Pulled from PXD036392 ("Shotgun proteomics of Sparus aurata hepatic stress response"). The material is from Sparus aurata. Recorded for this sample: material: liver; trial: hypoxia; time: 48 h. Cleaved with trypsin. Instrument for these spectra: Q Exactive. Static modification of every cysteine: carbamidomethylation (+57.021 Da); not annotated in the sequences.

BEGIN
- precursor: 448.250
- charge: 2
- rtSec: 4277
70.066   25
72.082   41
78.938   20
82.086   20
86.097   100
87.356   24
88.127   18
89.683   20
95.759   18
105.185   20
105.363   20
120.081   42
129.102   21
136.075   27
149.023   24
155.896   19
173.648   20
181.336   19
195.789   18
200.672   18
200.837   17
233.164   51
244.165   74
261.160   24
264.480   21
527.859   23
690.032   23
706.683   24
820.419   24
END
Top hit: LFIYDPK (fair, 75%); alternatively anything else (speculative, 25%)
Annotated peaks: 70.066 = immonium P, 86.097 = immonium L/I, 120.081 = immonium F, 129.102 = y1-H2O, 136.075 = immonium Y, 233.164 = a2, 244.165 = y2, 261.160 = b2